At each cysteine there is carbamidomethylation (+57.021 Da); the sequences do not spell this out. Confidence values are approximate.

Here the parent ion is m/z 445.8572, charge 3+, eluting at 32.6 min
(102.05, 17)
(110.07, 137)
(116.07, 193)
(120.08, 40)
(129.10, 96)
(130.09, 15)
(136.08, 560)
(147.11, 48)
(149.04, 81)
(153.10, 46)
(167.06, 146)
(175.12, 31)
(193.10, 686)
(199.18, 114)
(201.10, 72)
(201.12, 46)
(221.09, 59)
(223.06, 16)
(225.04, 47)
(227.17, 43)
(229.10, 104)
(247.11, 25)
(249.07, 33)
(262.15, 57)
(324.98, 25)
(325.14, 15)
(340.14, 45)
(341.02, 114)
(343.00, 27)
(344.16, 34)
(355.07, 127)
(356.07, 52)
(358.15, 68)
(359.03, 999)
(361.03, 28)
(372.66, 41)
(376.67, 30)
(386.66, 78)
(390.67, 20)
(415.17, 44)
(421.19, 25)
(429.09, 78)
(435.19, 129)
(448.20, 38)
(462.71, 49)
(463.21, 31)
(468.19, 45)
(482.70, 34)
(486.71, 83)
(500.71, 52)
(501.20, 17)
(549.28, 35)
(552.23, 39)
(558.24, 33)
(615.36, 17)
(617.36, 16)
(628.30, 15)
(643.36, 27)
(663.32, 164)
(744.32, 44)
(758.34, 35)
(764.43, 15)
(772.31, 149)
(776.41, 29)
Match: GYGYHGYGHPMP, 0.75
Precursor neutral mass: 1334.550 Da
Peak identities:
(102.05, 17) none
(110.07, 137) imm(H)
(116.07, 193) y_1
(120.08, 40) none
(129.10, 96) none
(130.09, 15) none
(136.08, 560) imm(Y)
(147.11, 48) none
(149.04, 81) none
(153.10, 46) none
(167.06, 146) none
(175.12, 31) none
(193.10, 686) a_2
(199.18, 114) none
(201.10, 72) none
(201.12, 46) none
(221.09, 59) b_2
(223.06, 16) none
(225.04, 47) none
(227.17, 43) none
(229.10, 104) y_2-H2O
(247.11, 25) y_2
(249.07, 33) none
(262.15, 57) none
(324.98, 25) none
(325.14, 15) none
(340.14, 45) none
(341.02, 114) none
(343.00, 27) none
(344.16, 34) y_3
(355.07, 127) none
(356.07, 52) none
(358.15, 68) internal-GYH
(359.03, 999) none
(361.03, 28) none
(372.66, 41) none
(376.67, 30) none
(386.66, 78) none
(390.67, 20) none
(415.17, 44) internal-GYHG
(421.19, 25) none
(429.09, 78) none
(435.19, 129) none
(448.20, 38) y_8^2
(462.71, 49) none
(463.21, 31) none
(468.19, 45) none
(482.70, 34) none
(486.71, 83) none
(500.71, 52) none
(501.20, 17) none
(549.28, 35) none
(552.23, 39) none
(558.24, 33) y_10^2
(615.36, 17) none
(617.36, 16) none
(628.30, 15) none
(643.36, 27) none
(663.32, 164) none
(744.32, 44) none
(758.34, 35) none
(764.43, 15) none
(772.31, 149) none
(776.41, 29) none

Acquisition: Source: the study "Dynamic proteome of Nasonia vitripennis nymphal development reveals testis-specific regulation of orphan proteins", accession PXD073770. The sample is from Nasonia vitripennis. Protease: trypsin. For these measurements the instrument was Q Exactive HF.